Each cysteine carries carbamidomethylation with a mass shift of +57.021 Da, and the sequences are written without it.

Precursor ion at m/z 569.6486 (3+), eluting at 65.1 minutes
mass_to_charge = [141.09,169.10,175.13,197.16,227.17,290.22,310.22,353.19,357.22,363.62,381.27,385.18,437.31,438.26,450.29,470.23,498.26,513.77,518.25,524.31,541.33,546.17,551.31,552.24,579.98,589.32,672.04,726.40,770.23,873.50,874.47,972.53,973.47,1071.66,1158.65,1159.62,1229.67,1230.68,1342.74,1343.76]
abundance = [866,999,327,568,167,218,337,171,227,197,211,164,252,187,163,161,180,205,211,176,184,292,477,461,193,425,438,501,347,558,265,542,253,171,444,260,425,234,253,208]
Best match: APPVLASVVFHAVEDR
Confidence: 0.99
Elemental formula: C78H123N21O22
Mass error: +5.2 ppm
Intensity explained: 72%
Bond coverage: 13 of 15
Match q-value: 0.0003
Source protein: Uncharacterized protein (Tb07.10C21.590, Q582F9)
Precursor neutral mass: 1705.924 Da
Stretches of unproven order: P3-V4, V13-E14
Peak labels: {"a2": 141.09, "b2": 169.10, "y1": 175.13, "y2": 290.22, "y6^2": 363.62, "y7^2": 437.31, "a5": 450.29, "y14^3": 513.77, "y4": 518.25, "y15^3": 546.17, "y10^2": 579.98, "y5": 589.32, "y12^2": 672.04, "y6": 726.40, "y14^2": 770.23, "y7": 873.50, "y7 13C": 874.47, "y8": 972.53, "y8 13C": 973.47, "y9": 1071.66, "y10": 1158.65, "y10 13C": 1159.62, "y11": 1229.67, "y11 13C": 1230.68, "y12": 1342.74, "y12 13C": 1343.76}

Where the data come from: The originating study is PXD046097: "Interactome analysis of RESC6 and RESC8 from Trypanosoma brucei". This one is from Trypanosoma brucei. Experimental condition: strain: procyclic form 29-13; material: mitochondrial extract; extract: streptavidin pulldown of biotinylated proteins; genotype: RESC6-TurboID, RESC14 RNAi. Digestion: trypsin. Fragmentation: HCD; instrument: Orbitrap Fusion Lumos. Fragment m/z values are accurate only to about 0.5.